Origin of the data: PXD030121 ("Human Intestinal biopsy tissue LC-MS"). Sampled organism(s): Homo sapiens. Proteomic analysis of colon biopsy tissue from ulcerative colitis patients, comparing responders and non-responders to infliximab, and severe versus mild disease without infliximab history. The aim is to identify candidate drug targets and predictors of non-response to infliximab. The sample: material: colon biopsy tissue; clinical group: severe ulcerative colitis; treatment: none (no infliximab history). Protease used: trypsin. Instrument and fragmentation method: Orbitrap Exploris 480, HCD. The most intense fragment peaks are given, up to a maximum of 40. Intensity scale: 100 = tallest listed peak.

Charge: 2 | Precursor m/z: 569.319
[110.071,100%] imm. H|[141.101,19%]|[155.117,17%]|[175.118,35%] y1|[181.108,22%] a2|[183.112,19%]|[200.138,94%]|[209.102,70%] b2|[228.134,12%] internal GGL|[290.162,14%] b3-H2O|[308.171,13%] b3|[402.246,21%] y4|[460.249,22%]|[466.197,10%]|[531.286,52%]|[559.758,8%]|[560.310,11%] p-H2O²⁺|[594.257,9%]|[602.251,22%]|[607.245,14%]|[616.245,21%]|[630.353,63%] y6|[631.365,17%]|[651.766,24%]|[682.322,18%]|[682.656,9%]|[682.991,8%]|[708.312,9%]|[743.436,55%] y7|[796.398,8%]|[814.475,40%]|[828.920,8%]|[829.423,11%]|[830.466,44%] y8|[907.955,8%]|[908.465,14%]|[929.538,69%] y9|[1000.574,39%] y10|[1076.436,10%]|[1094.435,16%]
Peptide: HAVSLLDGGLR, probability 99%
Mods: none; Theoretical neutral mass: 1136.6302 Da; Matched intensity: 53%; Cleavages seen: 7 of 10